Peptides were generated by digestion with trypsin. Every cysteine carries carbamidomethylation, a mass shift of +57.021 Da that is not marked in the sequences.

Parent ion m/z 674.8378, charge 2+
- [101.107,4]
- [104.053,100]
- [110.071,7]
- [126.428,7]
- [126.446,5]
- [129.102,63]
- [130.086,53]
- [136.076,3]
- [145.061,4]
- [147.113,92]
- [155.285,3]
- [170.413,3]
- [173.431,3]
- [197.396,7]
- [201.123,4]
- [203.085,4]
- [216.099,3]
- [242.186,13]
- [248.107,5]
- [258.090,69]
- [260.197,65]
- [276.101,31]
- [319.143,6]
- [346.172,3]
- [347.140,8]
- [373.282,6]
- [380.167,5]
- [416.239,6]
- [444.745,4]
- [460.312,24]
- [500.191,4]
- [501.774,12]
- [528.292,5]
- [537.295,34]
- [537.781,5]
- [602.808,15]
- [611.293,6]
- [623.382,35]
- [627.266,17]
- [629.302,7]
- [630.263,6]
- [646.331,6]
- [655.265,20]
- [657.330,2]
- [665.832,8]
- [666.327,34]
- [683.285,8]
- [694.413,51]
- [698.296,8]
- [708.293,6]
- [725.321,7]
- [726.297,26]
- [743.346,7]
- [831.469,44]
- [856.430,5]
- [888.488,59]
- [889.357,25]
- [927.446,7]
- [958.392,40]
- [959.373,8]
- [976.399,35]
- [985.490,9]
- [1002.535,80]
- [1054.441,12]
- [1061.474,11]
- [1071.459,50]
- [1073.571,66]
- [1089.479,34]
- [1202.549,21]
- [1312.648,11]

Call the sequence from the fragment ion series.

Taking the precursor at m/z 674.8378 with its charge of 2+, we get a neutral mass of 1347.661 Da.

Series: y; read from: C-terminus; start: water plus a proton (19.018):
y1 147.113: +128.095 = K
y2 260.197: +113.084 = L/I
y3 373.282: +113.085 = L/I
y4 460.312: +87.030 = S
y5 623.382: +163.070 = Y
y6 694.413: +71.031 = A
y7 831.469: +137.056 = H
y8 888.488: +57.019 = G
y9 1002.535: +114.047 = N
y10 1073.571: +71.036 = A
The whole peptide (MH+) lies 275.10 above the last y ion, matching a mass that would fit M(+15.99) + Q

With a proton (1.007) as the starting point, the b ladder from the N-terminus reads:
b2 145.061: +144.054 = a mass that would fit G + S
b3 276.101: +131.040 = M
b4 347.140: +71.039 = A
b 655.265: +308.125 = a gap, left open
b 726.297: +71.032 = A
b 889.357: +163.060 = Y
b 976.399: +87.042 = S
b 1089.479: +113.080 = L/I
b 1202.549: +113.070 = L/I
Step from the last b ion to MH+ less water: 128.11 = K

Reading, N- to C-terminus: [144.054]MANGHAYSLLK (unresolved stretches are given as masses). L is written for L/I.

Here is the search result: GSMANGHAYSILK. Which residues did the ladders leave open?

GS weighs 144.053, for the gap of 144.054.
Total: 1347.661 Da calculated, 1347.661 Da from the precursor.

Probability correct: 0.99
Fragment annotation:
101.11	immonium K
104.05	immonium M
110.07	immonium H
129.10	y1-H2O
130.09	y1-NH3
136.08	immonium Y
145.06	b2
147.11	y1
201.12	internal SI
203.09	internal MA
242.19	y2-H2O
248.11	a3
258.09	b3-H2O
260.20	y2
276.10	b3
319.14	a4
347.14	b4
373.28	y3
380.17	internal ANGH
416.24	y7++
444.75	y8++
460.31	y4
500.19	b6-H2O
501.77	y9++
528.29	y10-H2O++
537.30	y10++
602.81	y11++
623.38	y5
627.27	a7
646.33	y12++
655.27	b7
665.83	precursor-H2O++
666.33	precursor-NH3++
694.41	y6
708.29	b8-H2O
726.30	b8
831.47	y7
888.49	y8
889.36	b9
958.39	b10-H2O
959.37	b10-NH3
976.40	b10
1002.54	y9
1071.46	b11-H2O
1073.57	y10
1089.48	b11
1202.55	b12